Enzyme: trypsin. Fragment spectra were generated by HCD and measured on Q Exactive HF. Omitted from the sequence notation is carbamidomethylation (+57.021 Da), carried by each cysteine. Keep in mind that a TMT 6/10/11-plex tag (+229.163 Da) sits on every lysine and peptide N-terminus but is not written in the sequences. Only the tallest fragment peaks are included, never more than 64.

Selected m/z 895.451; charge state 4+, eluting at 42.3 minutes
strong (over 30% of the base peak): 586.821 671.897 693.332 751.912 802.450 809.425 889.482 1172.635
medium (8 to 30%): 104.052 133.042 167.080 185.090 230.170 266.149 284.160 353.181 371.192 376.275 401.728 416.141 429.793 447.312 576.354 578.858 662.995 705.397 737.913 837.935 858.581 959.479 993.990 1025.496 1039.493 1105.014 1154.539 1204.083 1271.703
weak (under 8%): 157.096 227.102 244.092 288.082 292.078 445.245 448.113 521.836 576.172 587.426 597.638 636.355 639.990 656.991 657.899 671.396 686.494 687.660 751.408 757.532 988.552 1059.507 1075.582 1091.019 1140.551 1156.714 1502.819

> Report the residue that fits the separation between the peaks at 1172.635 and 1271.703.
Peak-to-peak difference 99.068; matches valine (V), residue mass 99.068.

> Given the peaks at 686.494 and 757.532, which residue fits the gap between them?
The gap amounts to 71.038; the matching residue is alanine (A) at residue mass 71.037.

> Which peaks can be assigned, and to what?
104.05: imm. M
133.04: imm. C(cam)
157.10: int(PS-CO)
167.08: int(PS-H2O)
185.09: int(PS)
227.10: int(PE)
230.17: whole tag
244.09: int(DQ)
266.15: int(VPS-H2O)
284.16: int(VPS)
288.08: int(N(+0.98)GD)
292.08: int(CM)
371.19: int(PSVS)
376.28: y1
401.73: y5++
416.14: int(N(+0.98)GDQ)
429.79: b4++
445.25: y6++
447.31: y2
448.11: int(CN(+0.98)GD)
521.84: b6++
576.35: y3
578.86: b7++
586.82: y9++
587.43: b1
636.36: y10++
671.90: b8++
686.49: b2
705.40: y4
751.41: y12++
751.91: b9++
757.53: b3
802.45: y5
809.43: b10++
837.94: b11++
858.58: b4
889.48: y6
959.48: b13++
988.55: y7
1039.49: b14++
1075.58: y8
1105.01: b15++
1154.54: b16++
1156.71: b7
1172.64: y9
1204.08: b17++
1271.70: y10
1502.82: b9

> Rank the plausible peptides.
* KVATPSNWCN(+0.98)GDQCMVVPSVSPEEAK - 99%

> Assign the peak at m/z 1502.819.
It is b9 at m/z 1502.819: the first 9 residues (KVATPSNWC), charge 1+.